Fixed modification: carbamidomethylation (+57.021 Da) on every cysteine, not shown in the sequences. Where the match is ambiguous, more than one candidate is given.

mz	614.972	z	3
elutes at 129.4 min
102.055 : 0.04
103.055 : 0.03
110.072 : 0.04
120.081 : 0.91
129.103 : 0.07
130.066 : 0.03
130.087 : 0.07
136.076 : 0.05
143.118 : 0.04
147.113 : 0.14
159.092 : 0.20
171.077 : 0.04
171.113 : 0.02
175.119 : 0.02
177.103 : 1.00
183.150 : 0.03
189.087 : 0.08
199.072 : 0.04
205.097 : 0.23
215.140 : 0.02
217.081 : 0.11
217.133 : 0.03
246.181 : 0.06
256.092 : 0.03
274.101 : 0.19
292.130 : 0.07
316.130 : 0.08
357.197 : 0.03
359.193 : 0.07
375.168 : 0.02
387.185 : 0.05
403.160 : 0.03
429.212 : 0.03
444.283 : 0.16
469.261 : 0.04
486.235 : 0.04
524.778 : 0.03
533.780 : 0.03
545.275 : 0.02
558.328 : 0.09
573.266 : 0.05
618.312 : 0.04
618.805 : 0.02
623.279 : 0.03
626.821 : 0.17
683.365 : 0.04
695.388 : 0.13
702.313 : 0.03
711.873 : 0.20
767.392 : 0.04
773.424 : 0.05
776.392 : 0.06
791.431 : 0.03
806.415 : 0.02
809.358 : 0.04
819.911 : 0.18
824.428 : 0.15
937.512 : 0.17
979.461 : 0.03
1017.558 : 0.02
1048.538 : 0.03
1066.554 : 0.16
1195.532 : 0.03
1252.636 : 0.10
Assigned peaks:
102.055 → imm E
110.072 → imm H
120.081 → imm F
129.103 → y1-H2O
130.087 → y1-NH3
143.118 → internal GL-CO
147.113 → y1
159.092 → imm W
171.113 → internal GL
177.103 → a2
189.087 → internal SE-CO
199.072 → internal SE-H2O
205.097 → b2
217.081 → internal SE
246.181 → y2
256.092 → internal SEG-H2O
274.101 → internal SEG
292.130 → b3
316.130 → internal WE
403.160 → b4-H2O
429.212 → internal LWE
444.283 → y4
469.261 → y8(2+)
486.235 → internal EGLW
524.778 → y9-H2O(2+)
533.780 → y9(2+)
558.328 → y5
573.266 → b6-H2O
618.312 → y10-NH3(2+)
626.821 → y10(2+)
683.365 → y11(2+)
695.388 → y6
711.873 → y12(2+)
767.392 → y13-H2O(2+)
776.392 → y13(2+)
806.415 → y7-H2O
819.911 → y14(2+)
824.428 → y7
937.512 → y8
1048.538 → y9-H2O
1066.554 → y9
1252.636 → y10
Rank 1: GFSEGLWEIEHNPTVK, probability 99%
Modifications: none
Formula: C84H123N21O26
Calculated mass: 1841.8948 Da
Backbone bonds with an ion: 13 of 15
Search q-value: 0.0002
Source protein: Heparin binding growth factor (HDGF, A0A8V1AE27)
Measured neutral mass: 1841.894 Da

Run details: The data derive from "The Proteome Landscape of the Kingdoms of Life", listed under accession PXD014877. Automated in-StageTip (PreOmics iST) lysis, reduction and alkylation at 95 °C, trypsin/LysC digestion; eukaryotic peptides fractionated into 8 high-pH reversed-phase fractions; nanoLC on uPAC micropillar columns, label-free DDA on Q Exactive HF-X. Recorded for this sample: organism: Gallus gallus; fraction: high-pH fraction 7. Protein cleavage by trypsin. MS/MS fragmentation: HCD.